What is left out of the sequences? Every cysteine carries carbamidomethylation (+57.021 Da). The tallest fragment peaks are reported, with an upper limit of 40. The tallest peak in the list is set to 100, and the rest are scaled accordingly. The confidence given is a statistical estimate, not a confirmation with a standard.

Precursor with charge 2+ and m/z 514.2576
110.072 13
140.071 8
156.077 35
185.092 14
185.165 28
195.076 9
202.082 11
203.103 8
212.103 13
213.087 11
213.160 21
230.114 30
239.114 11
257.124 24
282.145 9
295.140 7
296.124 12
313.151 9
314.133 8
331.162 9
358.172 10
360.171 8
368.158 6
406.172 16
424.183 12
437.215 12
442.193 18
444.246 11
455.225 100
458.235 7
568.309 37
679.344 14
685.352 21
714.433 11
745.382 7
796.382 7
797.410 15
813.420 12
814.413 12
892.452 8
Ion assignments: 156.077 = y1 +H, 257.124 = y2 +T, 358.172 = y3 +T, 455.225 = y4 +P, 568.309 = y5 +L, 797.410 = y7 +TQ, 239.114 = y2-H2O, 437.215 = y4-H2O, 679.344 = y6-NH3, 213.087 = b2-H2O, 314.133 = b3-H2O, 442.193 = b4-H2O, 203.103 = a2, 212.103 = int TQ-H2O, 230.114 = int TQ, 313.151 = int TTQ-H2O, 331.162 = int TTQ, 444.246 = int TTQL, 110.072 = immonium H
Best candidate: ETTQLPTTH
Certainty: 0.99
Mods: none; Monoisotopic mass: 1026.4982 Da; Precursor error: +2.4 ppm; Matched intensity: 61%; Backbone bonds with an ion: 6 of 8; Taxon: Homo sapiens; Precursor neutral mass: 1026.501 Da; Residues whose order the peaks leave open: E1-T2, T3-Q4

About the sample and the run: Sample source (organism): Homo sapiens. The spectra were recorded with HCD fragmentation.